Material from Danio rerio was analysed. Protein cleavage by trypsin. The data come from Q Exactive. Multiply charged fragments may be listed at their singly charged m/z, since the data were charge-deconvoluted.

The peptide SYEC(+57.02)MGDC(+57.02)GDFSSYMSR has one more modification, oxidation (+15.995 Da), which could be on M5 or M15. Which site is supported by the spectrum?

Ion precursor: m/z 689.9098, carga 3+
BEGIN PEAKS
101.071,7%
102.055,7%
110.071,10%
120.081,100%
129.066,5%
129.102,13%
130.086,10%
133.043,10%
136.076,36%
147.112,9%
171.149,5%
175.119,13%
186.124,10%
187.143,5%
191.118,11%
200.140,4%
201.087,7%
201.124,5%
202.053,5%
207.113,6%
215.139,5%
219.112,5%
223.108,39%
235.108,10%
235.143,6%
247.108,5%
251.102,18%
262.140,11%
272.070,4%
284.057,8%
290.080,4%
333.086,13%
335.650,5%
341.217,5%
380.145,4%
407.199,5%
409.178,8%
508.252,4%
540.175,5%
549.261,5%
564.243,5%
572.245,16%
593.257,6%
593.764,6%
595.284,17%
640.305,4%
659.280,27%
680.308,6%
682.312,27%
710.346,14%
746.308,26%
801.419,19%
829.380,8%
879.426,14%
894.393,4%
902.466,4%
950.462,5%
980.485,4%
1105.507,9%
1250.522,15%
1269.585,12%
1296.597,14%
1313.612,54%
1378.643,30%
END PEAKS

Answer: M15 (SYEC(+57.02)MGDC(+57.02)GDFSSYM(+15.99)SR). Judged by y4+ at 572.245, y5+ at 659.280 and y6+ at 746.308, the fit is to M15 and not to M5.

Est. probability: 0.99
Annotation: {"immonium E": 102.055, "immonium F": 120.081, "immonium C(cam)": 133.043, "immonium Y": 136.076, "y1+": 175.119, "a2+": 223.108, "b2+": 251.102, "internal-GDC(+57.02)": 333.086, "b3+": 380.145, "y4-CH4SO+": 508.252, "b4+": 540.175, "y4+": 572.245, "y5-CH4SO+": 595.284, "y5+": 659.280, "y6-CH4SO+": 682.312, "y6+": 746.308, "y7-CH4SO+": 829.380}